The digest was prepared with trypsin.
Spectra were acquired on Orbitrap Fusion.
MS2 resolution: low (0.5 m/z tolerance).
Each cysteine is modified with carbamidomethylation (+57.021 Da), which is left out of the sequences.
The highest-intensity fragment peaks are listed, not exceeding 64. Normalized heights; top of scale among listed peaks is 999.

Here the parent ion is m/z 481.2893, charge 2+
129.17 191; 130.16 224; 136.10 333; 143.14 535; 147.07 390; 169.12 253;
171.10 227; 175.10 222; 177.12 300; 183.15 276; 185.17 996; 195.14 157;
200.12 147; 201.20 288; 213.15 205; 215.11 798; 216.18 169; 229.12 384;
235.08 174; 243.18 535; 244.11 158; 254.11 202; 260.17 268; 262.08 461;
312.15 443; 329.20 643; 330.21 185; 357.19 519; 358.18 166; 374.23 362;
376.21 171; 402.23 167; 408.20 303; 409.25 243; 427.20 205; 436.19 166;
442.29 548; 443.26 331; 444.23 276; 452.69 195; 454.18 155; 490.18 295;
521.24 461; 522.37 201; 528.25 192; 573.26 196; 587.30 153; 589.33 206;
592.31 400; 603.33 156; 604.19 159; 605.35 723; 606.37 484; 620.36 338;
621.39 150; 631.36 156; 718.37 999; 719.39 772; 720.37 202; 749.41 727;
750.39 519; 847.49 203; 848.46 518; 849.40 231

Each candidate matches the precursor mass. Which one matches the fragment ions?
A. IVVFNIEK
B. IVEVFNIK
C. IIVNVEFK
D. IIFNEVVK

Which one? B, IVEVFNIK.

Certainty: very strong
Fragment annotation:
mz,ion
147.07,y1
260.17,y2
374.23,y3
521.24,y4
620.36,y5
749.41,y6
848.46,y7
213.15,b2
129.17,y1-18
603.33,y5-17
195.14,b2-18
185.17,a2
522.37,y4+i
621.39,y5+i
849.40,y7+i